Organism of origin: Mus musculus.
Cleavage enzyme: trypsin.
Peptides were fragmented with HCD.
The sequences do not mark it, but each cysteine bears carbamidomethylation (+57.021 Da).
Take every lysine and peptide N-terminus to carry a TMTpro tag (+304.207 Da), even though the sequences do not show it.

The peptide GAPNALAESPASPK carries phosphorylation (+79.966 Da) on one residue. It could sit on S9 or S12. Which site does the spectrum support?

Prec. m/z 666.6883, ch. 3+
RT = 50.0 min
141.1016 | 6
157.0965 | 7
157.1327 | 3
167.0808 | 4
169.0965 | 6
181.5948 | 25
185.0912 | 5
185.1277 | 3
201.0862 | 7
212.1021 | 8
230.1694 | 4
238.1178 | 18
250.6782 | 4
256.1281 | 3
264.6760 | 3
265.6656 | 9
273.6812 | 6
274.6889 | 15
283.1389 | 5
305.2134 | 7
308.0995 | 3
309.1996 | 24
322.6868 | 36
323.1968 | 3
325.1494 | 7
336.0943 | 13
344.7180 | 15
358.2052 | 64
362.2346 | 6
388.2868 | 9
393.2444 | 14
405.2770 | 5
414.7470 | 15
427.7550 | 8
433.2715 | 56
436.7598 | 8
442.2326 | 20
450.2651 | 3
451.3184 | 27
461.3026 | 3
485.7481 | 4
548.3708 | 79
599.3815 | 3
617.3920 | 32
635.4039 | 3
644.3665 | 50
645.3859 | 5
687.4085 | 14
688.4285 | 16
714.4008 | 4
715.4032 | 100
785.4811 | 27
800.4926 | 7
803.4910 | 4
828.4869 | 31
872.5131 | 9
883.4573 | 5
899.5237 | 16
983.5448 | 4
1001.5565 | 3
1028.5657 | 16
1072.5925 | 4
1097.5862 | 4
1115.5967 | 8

The modification is placed on S12, which gives GAPNALAESPAS[Phospho]PK. ion(s): y(5)++ at 442.2326, y(5) at 883.4573 and b(9) at 1115.5967 | fits: S12 | does not fit: S9.

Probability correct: 99%
Fragment annotation: internal AP-CO (141.1016); internal SP-CO (157.0965); internal AL-CO (157.1327); internal SP-H2O (167.0808); internal AP (169.0965); internal SP (185.0912); internal AL (185.1277); internal AE (201.0862); internal PN (212.1021); internal SPA-H2O (238.1178); internal SPA (256.1281); y(2)++ (274.6889); internal APN (283.1389); intact tag (305.2134); y(3)-H3PO4++ (309.1996); internal PAS[Phospho] (336.0943); y(4)-H3PO4++ (344.7180); b(1) (362.2346); y(5)-H3PO4++ (393.2444); a(2) (405.2770); b(2) (433.2715); y(6)-H3PO4++ (436.7598); y(5)++ (442.2326); y(1) (451.3184); y(6)++ (485.7481); y(2) (548.3708); y(3)-H3PO4 (617.3920); b(4) (644.3665); a(5) (687.4085); y(4)-H3PO4 (688.4285); b(5) (715.4032); y(5)-H3PO4 (785.4811); a(6) (800.4926); b(6) (828.4869); y(6)-H3PO4 (872.5131); y(5) (883.4573); b(7) (899.5237); y(7)-H3PO4 (1001.5565); b(8) (1028.5657); y(8)-H3PO4 (1072.5925); b(9)-H2O (1097.5862); b(9) (1115.5967)